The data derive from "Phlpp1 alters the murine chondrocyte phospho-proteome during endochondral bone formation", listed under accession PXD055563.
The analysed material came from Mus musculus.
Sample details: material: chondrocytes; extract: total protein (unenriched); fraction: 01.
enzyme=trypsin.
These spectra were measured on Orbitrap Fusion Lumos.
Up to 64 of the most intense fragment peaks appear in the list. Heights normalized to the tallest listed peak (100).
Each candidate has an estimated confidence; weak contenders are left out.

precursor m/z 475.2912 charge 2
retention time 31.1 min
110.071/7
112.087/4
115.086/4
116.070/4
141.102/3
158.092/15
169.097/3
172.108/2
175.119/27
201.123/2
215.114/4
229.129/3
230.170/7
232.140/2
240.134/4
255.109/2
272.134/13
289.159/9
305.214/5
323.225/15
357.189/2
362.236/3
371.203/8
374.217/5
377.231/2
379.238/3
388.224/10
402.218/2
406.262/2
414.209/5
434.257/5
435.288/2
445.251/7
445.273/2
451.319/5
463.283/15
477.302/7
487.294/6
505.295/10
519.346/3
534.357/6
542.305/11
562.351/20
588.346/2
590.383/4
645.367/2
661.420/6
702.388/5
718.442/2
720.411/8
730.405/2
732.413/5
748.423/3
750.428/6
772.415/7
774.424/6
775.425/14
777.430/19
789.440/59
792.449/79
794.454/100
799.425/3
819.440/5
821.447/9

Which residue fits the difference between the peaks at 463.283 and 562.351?
The distance between the peaks is 99.068, which fits the residue mass of valine (V), 99.068.

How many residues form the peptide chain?
Number of residues: 7.

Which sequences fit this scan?
(tmtpro)-GTVVGGR (99%)

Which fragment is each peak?
175.119,y1
232.140,y2
289.159,y3
487.294,y5
588.346,y6
362.236,b1
463.283,b2
562.351,b3
661.420,b4
718.442,b5
158.092,y1-NH3
215.114,y2-NH3
272.134,y3-NH3
371.203,y4-NH3
445.273,b2-H2O
435.288,a2
534.357,a3
112.087,immonium R-NH3
305.214,tag ion